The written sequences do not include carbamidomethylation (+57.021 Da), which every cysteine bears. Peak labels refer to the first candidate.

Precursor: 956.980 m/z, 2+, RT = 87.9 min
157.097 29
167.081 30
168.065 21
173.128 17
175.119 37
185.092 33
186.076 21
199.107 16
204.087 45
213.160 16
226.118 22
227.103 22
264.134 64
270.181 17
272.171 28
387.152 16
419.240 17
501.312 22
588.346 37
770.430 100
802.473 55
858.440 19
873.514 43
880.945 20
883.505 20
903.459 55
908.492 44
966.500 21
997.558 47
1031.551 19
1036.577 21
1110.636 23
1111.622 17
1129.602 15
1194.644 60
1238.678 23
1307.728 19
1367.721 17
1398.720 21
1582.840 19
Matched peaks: [(770.430, "y7-H3PO4"), (997.558, "y9-H3PO4"), (175.119, "y1"), (272.171, "y2"), (1110.636, "y10-H3PO4"), (1398.720, "y12-H3PO4"), (270.181, "b3"), (419.240, "y3"), (213.160, "b2")]
Peptide candidates:
* VLGFCQLNLPS(+79.97)GKFPR, 99%
Share of listed intensity explained: 26%; Cleavages seen: 5 of 15; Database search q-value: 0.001; Source protein: Sodium/potassium-transporting ATPase subunit alpha-2 (Atp1a2, Q6PIE5); Organism: Mus musculus; Measured neutral mass: 1911.945 Da

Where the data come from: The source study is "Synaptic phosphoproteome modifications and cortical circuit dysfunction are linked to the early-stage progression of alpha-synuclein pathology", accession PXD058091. The material is from Mus musculus. Sample details: strain: C57; material: sensorimotor cortex homogenate; treatment: alpha-synuclein preformed fibrils; time: 3 months post-injection; extract: phosphopeptide enrichment (PolyMAC). Proteins were digested with trypsin. Instrument: Orbitrap Fusion Lumos, HCD.